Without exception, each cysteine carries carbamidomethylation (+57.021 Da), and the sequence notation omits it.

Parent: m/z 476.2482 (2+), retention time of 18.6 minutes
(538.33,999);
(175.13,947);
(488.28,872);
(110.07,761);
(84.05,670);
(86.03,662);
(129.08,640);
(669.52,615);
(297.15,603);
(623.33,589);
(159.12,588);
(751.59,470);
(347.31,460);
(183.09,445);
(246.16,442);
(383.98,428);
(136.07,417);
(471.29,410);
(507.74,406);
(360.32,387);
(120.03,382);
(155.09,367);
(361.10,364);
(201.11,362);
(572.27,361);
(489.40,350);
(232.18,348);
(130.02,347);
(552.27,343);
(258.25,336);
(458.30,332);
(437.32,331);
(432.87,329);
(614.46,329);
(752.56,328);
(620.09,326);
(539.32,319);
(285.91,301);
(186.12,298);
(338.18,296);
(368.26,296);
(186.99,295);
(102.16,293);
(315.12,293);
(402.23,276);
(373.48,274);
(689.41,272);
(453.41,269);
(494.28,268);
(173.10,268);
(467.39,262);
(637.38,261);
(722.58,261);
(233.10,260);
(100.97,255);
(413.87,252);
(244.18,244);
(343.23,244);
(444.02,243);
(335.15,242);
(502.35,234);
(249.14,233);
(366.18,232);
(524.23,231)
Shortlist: {"EANVTVYR": 0.99}
Modifications: none
Molecular formula: C41H66N12O14
Theoretical neutral mass: 950.4821 Da
Explained intensity: 28%
Bonds covered: 6 of 7
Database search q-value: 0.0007
Protein's organism: Toxoplasma gondii
Precursor neutral mass: 950.482 Da
Annotated peaks: 102.16 a1 | 136.07 immonium Y | 173.10 a2 | 175.13 y1 | 183.09 b2-H2O | 201.11 b2 | 297.15 b3-H2O | 315.12 b3 | 338.18 y2 | 437.32 y3 | 467.39 parent-H2O++ | 538.33 y4 | 539.32 y4 M+1 | 614.46 b6 | 637.38 y5 | 751.59 y6

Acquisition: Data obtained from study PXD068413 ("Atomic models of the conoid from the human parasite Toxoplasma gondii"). The sample under study is from Toxoplasma gondii. Peptides were generated by digestion with trypsin. Measured on Orbitrap Eclipse. The fragment scans are low resolution (about ±0.5 m/z).